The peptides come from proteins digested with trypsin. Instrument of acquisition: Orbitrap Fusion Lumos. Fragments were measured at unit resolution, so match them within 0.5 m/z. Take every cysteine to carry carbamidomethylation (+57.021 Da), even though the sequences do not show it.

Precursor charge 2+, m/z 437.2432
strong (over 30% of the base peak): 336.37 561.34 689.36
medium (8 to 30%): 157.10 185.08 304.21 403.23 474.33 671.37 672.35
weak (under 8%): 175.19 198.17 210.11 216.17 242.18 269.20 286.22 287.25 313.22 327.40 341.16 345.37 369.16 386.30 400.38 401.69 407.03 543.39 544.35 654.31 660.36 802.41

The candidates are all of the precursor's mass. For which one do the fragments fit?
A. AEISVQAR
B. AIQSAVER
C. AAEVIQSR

B, peptide AIQSAVER. How many b and y ions does each candidate match? 3 for A, 12 for B and 3 for C.

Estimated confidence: 99%
Assigned peaks: 175.19 -> y1 | 304.21 -> y2 | 403.23 -> y3 | 474.33 -> y4 | 561.34 -> y5 | 689.36 -> y6 | 345.37 -> y6 2+ | 185.08 -> b2 | 313.22 -> b3 | 386.30 -> y3-NH3 | 672.35 -> y6-NH3 | 336.37 -> y6-H2O 2+ | 157.10 -> y1-H2O or a2 | 671.37 -> y6-H2O or a7